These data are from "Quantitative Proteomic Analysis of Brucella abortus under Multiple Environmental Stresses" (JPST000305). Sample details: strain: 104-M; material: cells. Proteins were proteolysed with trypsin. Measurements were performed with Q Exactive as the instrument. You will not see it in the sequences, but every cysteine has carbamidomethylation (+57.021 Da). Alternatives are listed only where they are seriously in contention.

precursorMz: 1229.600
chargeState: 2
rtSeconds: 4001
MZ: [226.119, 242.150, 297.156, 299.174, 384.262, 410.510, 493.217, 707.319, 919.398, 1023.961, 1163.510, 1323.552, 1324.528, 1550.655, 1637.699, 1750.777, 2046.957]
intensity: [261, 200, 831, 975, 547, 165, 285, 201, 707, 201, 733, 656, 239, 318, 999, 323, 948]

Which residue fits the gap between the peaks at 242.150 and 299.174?
Observed 57.024, residue mass 57.021, matched to glycine (G).

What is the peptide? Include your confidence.
LQGIPQAISGGICPFPDVDSACR - 99%

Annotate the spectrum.
226.119 = int. PQ, 242.150 = b2, 297.156 = int. PQA, 299.174 = b3, 493.217 = y4, 707.319 = y6, 919.398 = y8, 1023.961 = y19^2+, 1163.510 = y10, 1323.552 = y11, 1550.655 = y14, 1637.699 = y15, 1750.777 = y16, 2046.957 = y19

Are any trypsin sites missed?
None.

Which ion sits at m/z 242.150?
Identity of m/z 242.150: b2 - the first 2 residues (LQ), charge 1+.

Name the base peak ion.
The peak at m/z 1637.699 belongs to y15, i.e. the last 15 residues (SGGICPFPDVDSACR), charge 1+.

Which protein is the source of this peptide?
D-lactate dehydrogenase (cytochrome) (BruAb1_1405, Q57C99), residues 223 to 245.